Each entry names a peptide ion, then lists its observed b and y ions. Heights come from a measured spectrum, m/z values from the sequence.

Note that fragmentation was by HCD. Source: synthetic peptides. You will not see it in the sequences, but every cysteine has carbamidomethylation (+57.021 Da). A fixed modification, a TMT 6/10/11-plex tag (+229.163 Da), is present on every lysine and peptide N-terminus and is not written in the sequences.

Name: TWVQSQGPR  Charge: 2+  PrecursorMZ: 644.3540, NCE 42
175.119: 100 y1
229.130: 4 y4²⁺
272.172: 21 y2
329.193: 23 y3
331.218: 67 b1
457.252: 11 y4
517.297: 72 b2
544.284: 20 y5
616.366: 66 b3
672.342: 24 y6
744.424: 39 b4
771.411: 31 y7
831.456: 19 b5
957.490: 44 y8
959.515: 10 b6
1016.536: 7 b7

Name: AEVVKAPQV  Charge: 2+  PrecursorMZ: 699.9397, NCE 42
246.145: 8 y2
301.207: 41 b1
343.198: 35 y3
414.235: 5 y4
430.250: 100 b2
493.326: 66 b5²⁺
528.845: 41 b6²⁺
529.318: 78 b3
577.371: 3 b7²⁺
628.387: 48 b4
641.400: 10 b8²⁺
771.493: 13 y5
870.561: 11 y6
969.629: 3 y7
985.645: 6 b5
1056.682: 2 b6
1098.672: 3 y8

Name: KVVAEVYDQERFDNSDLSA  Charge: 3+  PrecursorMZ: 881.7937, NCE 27
177.087: 82 y2
290.171: 11 y3
294.218: 4 b1²⁺
343.752: 14 b2²⁺
393.286: 32 b3²⁺
428.805: 21 b4²⁺
493.326: 54 b5²⁺
542.860: 68 b6²⁺
587.428: 4 b1
624.392: 36 b7²⁺
681.905: 86 b8²⁺
745.935: 11 b9²⁺
810.456: 21 b10²⁺
888.506: 14 b11²⁺
962.041: 7 b12²⁺
1019.554: 21 b13²⁺
1024.469: 7 y9
1076.576: 11 b14²⁺
1084.713: 7 b6
1120.092: 11 b15²⁺
1153.512: 4 y10
1177.605: 100 b16²⁺
1234.147: 61 b17²⁺
1281.571: 14 y11
1396.598: 7 y12
1559.661: 7 y13

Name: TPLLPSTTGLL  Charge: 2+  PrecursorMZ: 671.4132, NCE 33
132.102: 2 y1
245.186: 6 y2
331.218: 7 b1
403.255: 1 y4
504.303: 1 y5
541.355: 14 b3
654.439: 100 b4
688.388: 5 y7
838.524: 8 b6
939.571: 4 b7
1040.619: 3 b8
1097.640: 18 b9

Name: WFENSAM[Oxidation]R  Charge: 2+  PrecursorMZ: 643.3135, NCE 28
175.119: 100 y1
322.154: 4 y2
416.250: 80 b1
480.223: 6 y4
563.318: 44 b2
594.266: 45 y5
692.361: 63 b3
723.309: 11 y6
806.403: 65 b4
870.377: 37 y7
893.435: 27 b5
964.473: 49 b6
1111.508: 23 b7

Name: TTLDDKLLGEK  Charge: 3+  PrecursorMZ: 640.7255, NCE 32
331.218: 12 b1
376.276: 16 y1
432.266: 6 b2
505.318: 5 y2
545.350: 5 b3
562.340: 31 y3
566.834: 15 b6²⁺
573.387: 100 y6²⁺
623.376: 26 b7²⁺
630.900: 60 y7²⁺
660.377: 42 b4
675.424: 19 y4
679.918: 33 b8²⁺
688.414: 10 y8²⁺
708.429: 6 b9²⁺
744.956: 7 y9²⁺
772.950: 17 b10²⁺
775.404: 49 b5
788.508: 10 y5
795.479: 22 y10²⁺

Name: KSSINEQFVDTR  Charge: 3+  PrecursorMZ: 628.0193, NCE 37
175.119: 9 y1
276.167: 100 y2
294.218: 2 b1²⁺
337.734: 3 b2²⁺
381.250: 11 b3²⁺
391.194: 2 y3
437.792: 6 b4²⁺
490.262: 2 y4
494.813: 13 b5²⁺
559.335: 21 b6²⁺
587.428: 2 b1
623.364: 39 b7²⁺
637.330: 4 y5
696.898: 15 b8²⁺
746.432: 4 b9²⁺
761.492: 2 b3
765.389: 4 y6
803.946: 33 b10²⁺
854.470: 3 b11²⁺
874.576: 1 b4
894.432: 3 y7
988.619: 2 b5
1008.474: 5 y8
1117.662: 3 b6
1121.559: 1 y9
1245.720: 1 b7
1295.623: 2 y11

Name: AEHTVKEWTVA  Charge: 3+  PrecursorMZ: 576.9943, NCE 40
189.123: 11 y2
284.158: 75 b3²⁺
301.207: 26 b1
334.682: 57 b4²⁺
384.216: 5 b5²⁺
430.250: 100 b2
562.845: 24 b6²⁺
567.309: 43 b3
627.366: 49 b7²⁺
668.357: 17 b4
720.406: 8 b8²⁺
767.425: 10 b5

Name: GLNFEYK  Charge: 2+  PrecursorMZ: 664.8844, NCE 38
287.192: 82 b1
376.276: 100 y1
400.276: 60 b2
514.319: 82 b3
539.339: 97 y2
661.387: 41 b4
668.382: 41 y3
790.430: 75 b5
815.450: 28 y4
929.493: 24 y5
953.493: 17 b6
1042.577: 8 y6

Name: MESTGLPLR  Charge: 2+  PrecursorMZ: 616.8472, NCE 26
175.119: 62 y1
361.211: 22 b1
385.256: 13 y3
490.253: 29 b2
498.340: 3 y4
555.361: 7 y5
577.285: 6 b3
656.409: 6 y6
678.333: 4 b4
735.354: 26 b5
743.441: 32 y7
848.439: 100 b6
872.484: 26 y8
945.491: 5 b7
1058.575: 42 b8

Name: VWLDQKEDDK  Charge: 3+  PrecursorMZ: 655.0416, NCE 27
329.239: 18 b1
376.276: 24 y1
491.303: 14 y2
515.318: 3 b2
546.819: 4 y5²⁺
606.330: 3 y3
610.848: 100 y6²⁺
614.876: 6 b6²⁺
628.402: 3 b3
668.361: 8 y7²⁺
679.398: 8 b7²⁺
724.904: 4 y8²⁺
735.372: 2 y4
736.911: 23 b8²⁺
743.429: 37 b4
794.425: 19 b9²⁺
817.943: 21 y9²⁺